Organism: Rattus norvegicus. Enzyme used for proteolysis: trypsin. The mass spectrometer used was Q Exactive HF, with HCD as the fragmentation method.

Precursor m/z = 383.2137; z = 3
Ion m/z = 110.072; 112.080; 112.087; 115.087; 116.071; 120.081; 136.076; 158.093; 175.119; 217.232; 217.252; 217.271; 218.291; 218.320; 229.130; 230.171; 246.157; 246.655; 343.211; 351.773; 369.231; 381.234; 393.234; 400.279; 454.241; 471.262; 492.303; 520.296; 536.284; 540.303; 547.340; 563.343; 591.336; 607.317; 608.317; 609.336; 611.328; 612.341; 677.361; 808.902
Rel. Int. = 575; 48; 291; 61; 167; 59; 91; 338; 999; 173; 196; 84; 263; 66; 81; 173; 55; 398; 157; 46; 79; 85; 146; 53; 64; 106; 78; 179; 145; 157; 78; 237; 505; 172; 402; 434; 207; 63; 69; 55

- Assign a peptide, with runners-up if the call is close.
  (+229.16)-YFHQAPR
How sure: probable, 90%
Runners-up: (+229.16)-YFHQPAR [unlikely, 10%]
These differ by one swap of neighbours.

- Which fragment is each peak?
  [(175.12, "y1"), (110.07, "imm. H"), (158.09, "y1-NH3"), (112.09, "imm. R-NH3"), (230.17, "tag ion"), (540.30, "b2"), (343.21, "y3"), (393.23, "b1"), (471.26, "y4"), (136.08, "imm. Y"), (677.36, "b3"), (454.24, "y4-NH3"), (120.08, "imm. F")]

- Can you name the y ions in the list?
  y1, y3 and y4.

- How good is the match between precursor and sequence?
  The mass error is +4.8 ppm, as the calculated m/z is 383.2118.

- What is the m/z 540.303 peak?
  m/z 540.303 is identified as b2, representing the first 2 residues (YF), charge 1+.

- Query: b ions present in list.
  b1, b2 and b3.